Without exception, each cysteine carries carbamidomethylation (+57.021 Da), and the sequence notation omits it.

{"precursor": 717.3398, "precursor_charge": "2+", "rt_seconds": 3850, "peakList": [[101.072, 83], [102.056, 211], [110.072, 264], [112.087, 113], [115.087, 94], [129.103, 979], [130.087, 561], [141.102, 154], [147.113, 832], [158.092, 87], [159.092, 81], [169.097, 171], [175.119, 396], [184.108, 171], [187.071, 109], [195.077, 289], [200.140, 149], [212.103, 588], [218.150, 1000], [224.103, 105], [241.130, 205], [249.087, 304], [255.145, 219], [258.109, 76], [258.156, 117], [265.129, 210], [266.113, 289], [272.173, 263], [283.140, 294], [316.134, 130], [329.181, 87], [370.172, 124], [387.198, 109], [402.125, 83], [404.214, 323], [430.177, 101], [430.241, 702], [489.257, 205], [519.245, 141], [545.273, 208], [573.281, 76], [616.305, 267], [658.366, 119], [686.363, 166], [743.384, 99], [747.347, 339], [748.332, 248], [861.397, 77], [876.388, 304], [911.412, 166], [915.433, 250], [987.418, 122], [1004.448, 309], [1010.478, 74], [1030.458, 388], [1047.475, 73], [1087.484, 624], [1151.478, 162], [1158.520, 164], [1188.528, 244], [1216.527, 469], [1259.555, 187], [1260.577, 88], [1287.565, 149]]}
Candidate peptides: {"TREWLGGDDGEAK": "very strong, 99%"}
Mods: none; Chemical formula: C60H92N18O23; Monoisotopic mass: 1432.6583 Da; Precursor error: +4.7 ppm; Share of listed intensity explained: 50%; Bond coverage: 10 of 12; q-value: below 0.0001; Source protein: Methionine--tRNA ligase (metG, Q7WP45); Protein's organism: Bordetella bronchiseptica; Measured neutral mass: 1432.665 Da
Peak identities:
Imm-E	102.056
Imm-R-NH3	112.087
y1-H2O	129.103
y1-NH3	130.087
y1	147.113
Imm-W	159.092
y2-H2O	200.140
y2	218.150
b2-NH3	241.130
int GEA	258.109
b2	258.156
y3-H2O	329.181
b3-NH3	370.172
b3	387.198
y4	404.214
y5	519.245
b4	573.281
a5	658.366
b5	686.363
b6	743.384
y9	861.397
b8	915.433
b9	1030.458
y10	1047.475
b10	1087.484
a11	1188.528
b11	1216.527
b12	1287.565
Likely also present: NPAM(+15.99)QEMADSAPR (2+), giving y1 175.119, b2 212.103, y2 272.173, b3 283.140, b4 430.177, y4 430.241, y6 616.305, y7 747.347, y8 876.388, y9 1004.448, y10 1151.478

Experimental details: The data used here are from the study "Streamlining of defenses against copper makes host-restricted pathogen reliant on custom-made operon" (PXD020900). Material from Bordetella bronchiseptica was analysed. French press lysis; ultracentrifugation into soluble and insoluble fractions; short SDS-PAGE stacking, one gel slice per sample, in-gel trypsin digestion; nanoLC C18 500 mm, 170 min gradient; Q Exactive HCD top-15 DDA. Sample details: material: cells; medium: Stainer-Scholte medium. Digestion was done with trypsin. MS instrument: Q Exactive.